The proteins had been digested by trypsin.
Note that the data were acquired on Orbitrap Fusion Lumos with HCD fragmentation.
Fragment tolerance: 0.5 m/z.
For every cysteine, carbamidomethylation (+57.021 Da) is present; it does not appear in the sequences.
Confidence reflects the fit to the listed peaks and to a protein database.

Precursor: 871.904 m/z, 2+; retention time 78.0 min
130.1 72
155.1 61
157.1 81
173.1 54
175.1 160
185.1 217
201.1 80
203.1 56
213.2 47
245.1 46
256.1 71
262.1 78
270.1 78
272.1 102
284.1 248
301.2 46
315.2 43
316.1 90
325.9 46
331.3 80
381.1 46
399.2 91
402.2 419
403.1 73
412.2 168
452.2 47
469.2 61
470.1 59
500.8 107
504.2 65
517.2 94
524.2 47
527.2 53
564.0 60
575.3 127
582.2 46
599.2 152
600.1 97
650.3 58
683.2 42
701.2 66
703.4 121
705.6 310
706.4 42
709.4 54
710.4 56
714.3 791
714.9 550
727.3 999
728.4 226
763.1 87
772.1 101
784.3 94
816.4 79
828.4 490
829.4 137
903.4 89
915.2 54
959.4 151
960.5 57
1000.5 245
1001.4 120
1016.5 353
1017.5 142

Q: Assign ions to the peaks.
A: y1 +R at 175.1, y3 +GV at 331.3, y4 +A at 402.2, y5 +D at 517.2, y7 +PL at 727.3, y8 +T at 828.4, y9 +M at 959.4, y10 +G at 1016.5, y14++ at 714.3, y15++ +D at 772.1, b2 +AE at 201.1, b3 +D at 316.1, b5 +PG at 470.1, b6 +E at 599.2, b8 +QG at 784.3, b9 +M at 915.2, y1-H2O at 157.1, y2-H2O at 256.1, b5-H2O at 452.2, b6-NH3 at 582.2, a2 at 173.1, y4 iso1 at 403.1, y7 iso1 at 728.4, y8 iso1 at 829.4, y9 iso1 at 960.5, y10 iso1 at 1017.5

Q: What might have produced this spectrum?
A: AEDPGEQGMTPLDAGVR (secure, 99%)

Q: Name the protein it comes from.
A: SPOC domain-containing protein 1 (Spocd1, B1ASB6), residues 395 to 411.

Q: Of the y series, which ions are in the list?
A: y1, y3, y4, y5, y7, y8, y9, y10, y14 and y15.

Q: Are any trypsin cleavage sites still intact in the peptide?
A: No.